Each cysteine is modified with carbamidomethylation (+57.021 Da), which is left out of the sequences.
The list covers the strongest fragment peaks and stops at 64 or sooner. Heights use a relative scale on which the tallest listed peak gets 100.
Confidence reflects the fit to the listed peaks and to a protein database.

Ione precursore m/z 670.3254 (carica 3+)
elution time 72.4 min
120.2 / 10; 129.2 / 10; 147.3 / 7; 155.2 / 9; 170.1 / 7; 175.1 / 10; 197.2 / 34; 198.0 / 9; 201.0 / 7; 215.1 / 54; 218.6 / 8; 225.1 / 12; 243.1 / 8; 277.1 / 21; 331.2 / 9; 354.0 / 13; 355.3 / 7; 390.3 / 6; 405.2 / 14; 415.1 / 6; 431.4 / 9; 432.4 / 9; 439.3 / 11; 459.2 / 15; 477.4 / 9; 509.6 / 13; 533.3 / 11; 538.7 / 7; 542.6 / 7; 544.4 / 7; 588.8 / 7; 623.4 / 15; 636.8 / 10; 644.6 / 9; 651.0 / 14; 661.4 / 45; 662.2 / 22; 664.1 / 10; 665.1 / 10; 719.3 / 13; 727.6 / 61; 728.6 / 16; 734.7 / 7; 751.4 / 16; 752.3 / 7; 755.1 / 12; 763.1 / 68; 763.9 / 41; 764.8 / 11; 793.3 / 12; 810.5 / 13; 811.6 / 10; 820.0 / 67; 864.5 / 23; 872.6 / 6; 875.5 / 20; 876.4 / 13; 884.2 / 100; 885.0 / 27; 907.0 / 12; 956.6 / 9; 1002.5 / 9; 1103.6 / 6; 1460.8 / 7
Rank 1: EIELADRFENMGAQMVR
Est. probability: 99%
Elemental formula: C84H137N25O28S2
Precursor mass error: +1.9 ppm
Matched intensity: 41%
Backbone bonds with an ion: 8 of 16
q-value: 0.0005
Assigned peaks: 884.2 y15 2+ | 763.1 y13 2+ | 727.6 y12 2+ | 215.1 a2 | 661.4 y6 | 405.2 y3 | 354.0 b3-H2O | 810.5 b7-NH3 or y14-H2O 2+ | 225.1 b2-H2O | 533.3 y4 | 120.2 immonium F | 175.1 y1 | 956.6 b8-H2O | 331.2 y6 2+ | 243.1 b2 | 1103.6 b9

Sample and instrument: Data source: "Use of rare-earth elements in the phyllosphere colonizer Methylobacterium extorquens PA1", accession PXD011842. Sample organism: Methylorubrum extorquens PA1. Proteins were cut into peptides with trypsin. MS2 spectra: HCD, acquired on Orbitrap Fusion. Expect fragment mass errors of up to 0.5 m/z.